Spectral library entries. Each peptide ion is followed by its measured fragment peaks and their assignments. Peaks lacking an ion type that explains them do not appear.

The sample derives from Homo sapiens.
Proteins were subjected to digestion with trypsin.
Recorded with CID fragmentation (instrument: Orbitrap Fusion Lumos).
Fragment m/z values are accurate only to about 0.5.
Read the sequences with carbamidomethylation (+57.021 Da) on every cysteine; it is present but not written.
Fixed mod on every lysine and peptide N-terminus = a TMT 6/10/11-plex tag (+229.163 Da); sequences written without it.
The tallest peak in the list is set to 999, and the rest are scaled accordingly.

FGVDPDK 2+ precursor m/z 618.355
[648.4,999] <b(4)>;
[588.4,917] <y(3)>;
[376.3,335] <y(1)>;
[860.4,233] <b(6)>;
[533.3,70] <b(3)>;
[859.5,54] <y(6)>;
[703.4,50] <y(4)>;
[377.2,47] <b(1)>;
[649.3,46] <b(4) 13C>;
[609.3,38] <precursor-H2O^2>;
[434.2,29] <b(2)>;
[505.3,27] <a(3)>;
[589.3,24] <y(3) 13C>;
[861.5,17] <b(6) 13C>;
[349.2,16] <a(1)>
P(correct): 0.99